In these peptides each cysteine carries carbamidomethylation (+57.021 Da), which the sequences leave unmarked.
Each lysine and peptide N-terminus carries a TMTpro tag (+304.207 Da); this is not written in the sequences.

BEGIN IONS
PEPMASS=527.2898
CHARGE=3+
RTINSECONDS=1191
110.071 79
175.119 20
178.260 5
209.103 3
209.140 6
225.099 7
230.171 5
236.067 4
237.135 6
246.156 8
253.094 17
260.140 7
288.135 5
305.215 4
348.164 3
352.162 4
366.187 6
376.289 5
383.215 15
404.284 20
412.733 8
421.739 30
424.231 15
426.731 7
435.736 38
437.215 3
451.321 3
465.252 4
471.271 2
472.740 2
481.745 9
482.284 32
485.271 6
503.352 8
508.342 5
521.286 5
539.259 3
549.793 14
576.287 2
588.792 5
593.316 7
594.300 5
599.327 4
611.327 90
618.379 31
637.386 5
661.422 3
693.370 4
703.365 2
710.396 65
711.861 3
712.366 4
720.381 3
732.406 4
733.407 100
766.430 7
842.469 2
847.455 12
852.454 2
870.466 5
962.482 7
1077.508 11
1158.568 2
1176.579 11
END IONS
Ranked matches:
  VVDDHVEVHAR	secure, 99%
Molecular formula: C62[13C]7H111N19[15N]2O21
Precursor error: +2.3 ppm
Matched intensity: 86%
Bonds covered: 10 of 10
Organism: Mus musculus
Observed mass: 1578.848 Da
Fragment matches: 175.119 -> y1; 246.156 -> y2; 383.215 -> y3; 482.284 -> y4; 611.327 -> y5; 710.396 -> y6; 847.455 -> y7; 424.231 -> y7++; 962.482 -> y8; 481.745 -> y8++; 1077.508 -> y9; 539.259 -> y9++; 1176.579 -> y10; 588.792 -> y10++; 404.284 -> b1; 503.352 -> b2; 618.379 -> b3; 733.407 -> b4; 870.466 -> b5; 435.736 -> b5++; 485.271 -> b6++; 549.793 -> b7++; 599.327 -> b8++; 366.187 -> y3-NH3; 593.316 -> y5-H2O; 594.300 -> y5-NH3; 693.370 -> y6-NH3; 472.740 -> y8-H2O++; 1158.568 -> y10-H2O; 852.454 -> b5-H2O; 426.731 -> b5-H2O++; 376.289 -> a1; 842.469 -> a5; 521.286 -> p-H2O+++; 209.103 -> internal HA; 209.140 -> internal HV-CO; 225.099 -> internal DH-CO; 237.135 -> internal HV; 253.094 -> internal DH; 352.162 -> internal DHV; 437.215 -> internal EVHA; 110.071 -> imm H; 305.215 -> tag ion

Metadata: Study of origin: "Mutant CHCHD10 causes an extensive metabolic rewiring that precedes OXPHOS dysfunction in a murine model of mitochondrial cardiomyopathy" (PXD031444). Sample organism: Mus musculus. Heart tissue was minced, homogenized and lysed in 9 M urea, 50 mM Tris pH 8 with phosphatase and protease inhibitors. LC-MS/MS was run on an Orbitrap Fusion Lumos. Conditions of this sample: material: heart. Enzymatic digestion was performed using trypsin. Setup: Orbitrap Fusion Lumos, HCD.